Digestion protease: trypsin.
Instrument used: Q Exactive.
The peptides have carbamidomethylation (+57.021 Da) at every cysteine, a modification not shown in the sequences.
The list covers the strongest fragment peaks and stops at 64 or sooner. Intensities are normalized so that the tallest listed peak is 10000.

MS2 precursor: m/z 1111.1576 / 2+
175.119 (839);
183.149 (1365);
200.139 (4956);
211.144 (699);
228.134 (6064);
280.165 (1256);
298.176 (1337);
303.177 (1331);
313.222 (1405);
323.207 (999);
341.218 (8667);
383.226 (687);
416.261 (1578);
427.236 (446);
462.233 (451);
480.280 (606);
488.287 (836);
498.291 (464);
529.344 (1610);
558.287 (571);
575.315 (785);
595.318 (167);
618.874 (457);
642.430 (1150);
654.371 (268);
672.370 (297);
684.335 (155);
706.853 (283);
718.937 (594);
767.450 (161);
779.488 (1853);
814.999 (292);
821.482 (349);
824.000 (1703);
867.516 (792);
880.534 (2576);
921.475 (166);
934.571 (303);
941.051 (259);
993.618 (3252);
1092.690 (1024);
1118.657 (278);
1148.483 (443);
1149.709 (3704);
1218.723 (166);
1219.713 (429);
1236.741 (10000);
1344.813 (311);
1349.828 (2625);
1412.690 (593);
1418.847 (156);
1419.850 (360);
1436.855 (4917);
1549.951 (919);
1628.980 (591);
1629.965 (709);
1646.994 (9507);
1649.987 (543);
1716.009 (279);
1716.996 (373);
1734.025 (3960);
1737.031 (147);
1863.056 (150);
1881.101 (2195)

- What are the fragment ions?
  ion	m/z
y1	175.12
y3	303.18
y4	416.26
y5	529.34
y6	642.43
y7	779.49
y8	880.53
y9	993.62
y10	1092.69
y11	1149.71
y12	1236.74
y12²⁺	618.87
y13	1349.83
y14	1436.86
y14²⁺	718.94
y15	1549.95
y16	1646.99
y16²⁺	824.00
y17	1734.03
y17²⁺	867.52
y18	1881.10
y18²⁺	941.05
b2	228.13
b3	341.22
b4	488.29
b5	575.32
b6	672.37
y12-H2O	1218.72
y12-NH3	1219.71
y14-H2O	1418.85
y16-H2O	1628.98
y16-NH3	1629.97
y16-H2O²⁺	815.00
y17-H2O	1716.01
y17-NH3	1717.00
b3-H2O	323.21
b5-NH3	558.29
b7-H2O	767.45
a2	200.14
a3	313.22
internal PI-CO	183.15
internal PI	211.14
internal SPI-H2O	280.17
internal SPI	298.18
internal PISIS	498.29

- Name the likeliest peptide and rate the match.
  NLLFSPISISGVLTHLLLGAR (confidence 0.99)

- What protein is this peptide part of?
  Plasma protease C1 inhibitor isoform X1 (LOC106609962, A0ABM3F5N5), residues 276 to 296 (shared; other genes: 1).

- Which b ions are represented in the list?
  b2, b3, b4, b5 and b6.